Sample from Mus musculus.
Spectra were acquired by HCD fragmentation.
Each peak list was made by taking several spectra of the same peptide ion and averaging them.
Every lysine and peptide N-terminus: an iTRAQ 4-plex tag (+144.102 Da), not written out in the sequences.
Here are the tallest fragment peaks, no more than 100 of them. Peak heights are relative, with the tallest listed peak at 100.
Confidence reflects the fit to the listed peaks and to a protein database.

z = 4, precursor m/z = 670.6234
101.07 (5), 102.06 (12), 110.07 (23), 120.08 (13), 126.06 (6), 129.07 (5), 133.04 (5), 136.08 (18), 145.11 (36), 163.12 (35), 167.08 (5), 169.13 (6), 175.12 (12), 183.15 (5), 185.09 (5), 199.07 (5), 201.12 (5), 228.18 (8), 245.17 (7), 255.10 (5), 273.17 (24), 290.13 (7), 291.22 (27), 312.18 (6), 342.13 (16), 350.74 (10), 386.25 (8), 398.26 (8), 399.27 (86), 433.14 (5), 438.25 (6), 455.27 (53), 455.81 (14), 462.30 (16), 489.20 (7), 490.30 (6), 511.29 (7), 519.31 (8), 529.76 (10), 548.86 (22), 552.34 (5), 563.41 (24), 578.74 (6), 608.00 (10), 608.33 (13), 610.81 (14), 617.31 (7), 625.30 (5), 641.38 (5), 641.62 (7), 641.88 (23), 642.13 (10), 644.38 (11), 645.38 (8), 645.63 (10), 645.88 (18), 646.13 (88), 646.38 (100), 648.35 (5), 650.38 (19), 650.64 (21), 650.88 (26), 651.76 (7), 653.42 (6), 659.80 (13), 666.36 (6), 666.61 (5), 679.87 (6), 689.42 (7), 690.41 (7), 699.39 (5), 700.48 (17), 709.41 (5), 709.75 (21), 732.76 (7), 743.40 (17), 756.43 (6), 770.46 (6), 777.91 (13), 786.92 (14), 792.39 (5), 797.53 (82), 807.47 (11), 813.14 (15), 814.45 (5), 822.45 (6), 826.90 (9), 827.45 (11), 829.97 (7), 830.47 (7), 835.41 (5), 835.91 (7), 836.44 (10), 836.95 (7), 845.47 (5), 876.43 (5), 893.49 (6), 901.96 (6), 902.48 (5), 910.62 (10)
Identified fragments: {"y1": 291.22, "y2": 563.41, "y3": 700.48, "y3(2+)": 350.74, "y4": 797.53, "y4(2+)": 399.27, "y5": 910.62, "y5(2+)": 455.81, "y7(2+)": 548.86, "y11(2+)": 756.43, "y12(2+)": 829.97, "y13(3+)": 644.38, "y15(3+)": 709.75, "b1": 273.17, "b2": 386.25, "b6(2+)": 511.29, "b11(2+)": 792.39, "b12(2+)": 835.91, "b3-98": 455.27, "b6-98(2+)": 462.30, "b9-98(2+)": 650.38, "b11-98(2+)": 743.40, "b12-98(2+)": 786.92, "b12-18(2+)": 826.90, "b13-18(2+)": 876.43, "a1": 245.17, "precursor-98(4+)": 646.13, "precursor-17(4+)": 666.36, "internal PVKFND": 845.47, "imm(Q)": 101.07, "imm(H)": 110.07, "imm(F)": 120.08, "tag ion": 145.11, "precursor-98(4+) iso1": 646.38, "b9-98(2+) iso1": 650.88, "precursor-17(4+) iso1": 666.61, "y12(2+) iso1": 830.47}
Possible sequences:
1. QIS[Phospho]PVKFNDADSVLPHKK, probability 99%
Formula: C107[13C]12H196N29[15N]4O34P
Monoisotopic mass: 2678.4644 Da
Protein: Tyrosyl-DNA phosphodiesterase 1 (Tdp1, Q8BJ37)
Protein positions: 59-76
Order not fixed by the main ion series: P4-V5, N8-D11